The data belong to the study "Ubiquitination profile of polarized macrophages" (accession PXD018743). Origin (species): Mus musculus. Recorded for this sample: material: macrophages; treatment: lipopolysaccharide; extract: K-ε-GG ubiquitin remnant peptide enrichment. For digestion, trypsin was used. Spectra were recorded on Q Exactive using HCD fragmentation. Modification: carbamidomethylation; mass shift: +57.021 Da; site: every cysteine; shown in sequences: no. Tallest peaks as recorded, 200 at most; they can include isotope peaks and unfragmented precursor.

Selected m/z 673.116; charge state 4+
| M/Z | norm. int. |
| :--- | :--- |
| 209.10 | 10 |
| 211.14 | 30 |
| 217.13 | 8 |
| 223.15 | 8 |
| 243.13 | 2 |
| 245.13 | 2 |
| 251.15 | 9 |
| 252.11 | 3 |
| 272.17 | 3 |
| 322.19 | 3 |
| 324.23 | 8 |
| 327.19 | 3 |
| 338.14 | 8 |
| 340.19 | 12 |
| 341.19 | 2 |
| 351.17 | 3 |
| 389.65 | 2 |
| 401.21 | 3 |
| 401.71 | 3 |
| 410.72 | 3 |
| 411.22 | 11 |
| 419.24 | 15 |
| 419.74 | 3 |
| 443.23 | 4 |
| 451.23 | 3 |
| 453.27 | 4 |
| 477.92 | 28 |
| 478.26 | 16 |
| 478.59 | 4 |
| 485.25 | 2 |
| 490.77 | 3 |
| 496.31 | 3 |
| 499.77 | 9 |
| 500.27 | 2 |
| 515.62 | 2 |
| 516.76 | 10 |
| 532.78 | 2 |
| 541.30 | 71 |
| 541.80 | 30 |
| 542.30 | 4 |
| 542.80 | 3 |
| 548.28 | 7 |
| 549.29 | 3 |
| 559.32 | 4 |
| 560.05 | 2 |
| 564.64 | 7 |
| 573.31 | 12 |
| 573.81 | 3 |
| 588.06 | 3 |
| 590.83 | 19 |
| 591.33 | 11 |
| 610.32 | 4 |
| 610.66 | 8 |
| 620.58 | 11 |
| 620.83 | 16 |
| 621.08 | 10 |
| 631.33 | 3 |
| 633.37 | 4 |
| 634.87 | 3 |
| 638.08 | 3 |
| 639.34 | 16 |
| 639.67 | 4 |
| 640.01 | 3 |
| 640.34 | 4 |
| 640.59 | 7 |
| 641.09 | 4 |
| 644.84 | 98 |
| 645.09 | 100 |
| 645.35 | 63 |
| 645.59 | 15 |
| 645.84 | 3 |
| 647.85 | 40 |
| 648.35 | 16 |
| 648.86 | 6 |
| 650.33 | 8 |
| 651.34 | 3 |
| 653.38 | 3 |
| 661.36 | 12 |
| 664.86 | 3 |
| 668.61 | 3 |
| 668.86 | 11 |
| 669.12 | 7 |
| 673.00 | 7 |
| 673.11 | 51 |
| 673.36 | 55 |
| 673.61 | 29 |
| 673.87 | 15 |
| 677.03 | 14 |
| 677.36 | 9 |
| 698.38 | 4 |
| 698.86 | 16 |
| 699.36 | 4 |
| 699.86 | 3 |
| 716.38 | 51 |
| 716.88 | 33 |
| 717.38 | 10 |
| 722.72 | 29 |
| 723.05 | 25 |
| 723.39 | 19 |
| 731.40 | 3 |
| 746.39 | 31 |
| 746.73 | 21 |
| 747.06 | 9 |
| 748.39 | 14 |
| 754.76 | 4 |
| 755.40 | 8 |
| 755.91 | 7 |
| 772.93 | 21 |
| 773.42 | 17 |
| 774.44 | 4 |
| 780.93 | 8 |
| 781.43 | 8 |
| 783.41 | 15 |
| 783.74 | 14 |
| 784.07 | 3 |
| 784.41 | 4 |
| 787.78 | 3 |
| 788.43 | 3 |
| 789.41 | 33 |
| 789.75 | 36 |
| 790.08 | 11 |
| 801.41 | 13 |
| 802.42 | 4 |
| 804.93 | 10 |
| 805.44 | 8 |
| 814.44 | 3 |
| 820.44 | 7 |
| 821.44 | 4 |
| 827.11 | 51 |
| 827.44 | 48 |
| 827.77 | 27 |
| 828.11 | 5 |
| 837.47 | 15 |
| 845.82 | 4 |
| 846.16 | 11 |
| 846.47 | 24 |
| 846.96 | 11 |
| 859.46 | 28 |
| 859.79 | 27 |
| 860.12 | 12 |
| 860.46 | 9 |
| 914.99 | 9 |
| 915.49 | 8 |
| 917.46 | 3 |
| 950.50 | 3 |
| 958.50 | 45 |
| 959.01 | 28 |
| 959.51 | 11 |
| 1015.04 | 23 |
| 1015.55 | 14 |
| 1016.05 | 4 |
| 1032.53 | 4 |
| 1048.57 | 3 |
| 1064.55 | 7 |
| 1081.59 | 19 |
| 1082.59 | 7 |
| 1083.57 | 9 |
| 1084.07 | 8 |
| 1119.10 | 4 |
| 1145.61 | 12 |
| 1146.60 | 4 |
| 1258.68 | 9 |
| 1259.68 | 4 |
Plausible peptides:
- LPLEAHISHFIHNVPFPSPQRPR | 0.99
Modifications: none
Matched intensity: 88%
Backbone bonds with an ion: 17 of 22
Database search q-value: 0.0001
Protein: DENN domain-containing protein 4B (Dennd4b, Q3U1Y4)
Position in protein: 348-370
Species: Mus musculus
Precursor neutral mass: 2688.435 Da
Residues whose order the peaks leave open: P15-F16, P17-S18, P19-R21, P22-R23
Peaks accounted for:
209.10 int. AH
211.14 b2
217.13 int. PF-CO
223.15 int. HI-CO
243.13 int. LE
245.13 int. PF
251.15 int. HI
252.11 int. HN
272.17 y2
322.19 b6-H2O²⁺
324.23 b3
327.19 y5²⁺
338.14 int. EAH
340.19 int. PLE
351.17 int. HNV
410.72 y7-NH3²⁺
411.22 int. PLEA
419.24 y7²⁺
419.74 y7²⁺+i
451.23 int. LEAH
453.27 b4
477.92 y12³⁺
478.26 y12³⁺+i
478.59 y12³⁺+2i
485.25 int. ISHF
490.77 b9-H2O²⁺
499.77 b9²⁺
500.27 b9²⁺+i
515.62 y13³⁺
532.78 y9-NH3²⁺
541.30 y9²⁺
541.80 y9²⁺+i
542.30 y9²⁺+2i
542.80 y9²⁺+3i
548.28 int. PLEAH
549.29 int. PLEAH+i
564.64 y14³⁺
573.31 b10²⁺
573.81 b10²⁺+i
590.83 y10²⁺
591.33 y10²⁺+i
610.32 y15³⁺
610.66 y15³⁺+i
620.58 y21⁴⁺
620.83 y21⁴⁺+i
621.08 y21⁴⁺+2i
633.37 a6
639.34 y16³⁺
639.67 y16³⁺+i
640.01 y16³⁺+2i
640.34 y16³⁺+3i
644.84 y22⁴⁺
645.09 y22⁴⁺+i
645.35 y22⁴⁺+2i
645.59 y22⁴⁺+3i
647.85 y11²⁺
648.35 y11²⁺+i
653.38 y5
661.36 b6
668.61 parent-H2O⁴⁺
668.86 parent-NH3⁴⁺
669.12 parent-NH3⁴⁺+i
673.11 parent⁴⁺
673.36 parent⁴⁺+i
673.61 parent⁴⁺+2i
673.87 parent⁴⁺+3i
677.03 y17³⁺
677.36 y17³⁺+i
698.38 b12²⁺
716.38 y12²⁺
716.88 y12²⁺+i
717.38 y12²⁺+2i
722.72 y18³⁺
723.05 y18³⁺+i
723.39 y18³⁺+2i
746.39 y19³⁺
746.73 y19³⁺+i
747.06 y19³⁺+2i
755.40 b13²⁺
755.91 b13²⁺+i
772.93 y13²⁺
789.41 y20³⁺
789.75 y20³⁺+i
790.08 y20³⁺+2i
804.93 b14²⁺
820.44 y7-NH3
821.44 y7-NH3+i
827.11 y21³⁺
827.44 y21³⁺+i
827.77 y21³⁺+2i
828.11 y21³⁺+3i
837.47 y7
846.47 y14²⁺
846.96 y14²⁺+i
859.46 y22³⁺
859.79 y22³⁺+i
860.12 y22³⁺+2i
860.46 y22³⁺+3i
914.99 y15²⁺
915.49 y15²⁺+i
958.50 y16²⁺
959.01 y16²⁺+i
959.51 y16²⁺+2i
1015.04 y17²⁺
1015.55 y17²⁺+i
1016.05 y17²⁺+2i
1064.55 y9-NH3
1081.59 y9
1082.59 y9+i
1083.57 y18²⁺
1084.07 y18²⁺+i
1119.10 y19²⁺
1145.61 b10
1146.60 b10+i
1258.68 b11
1259.68 b11+i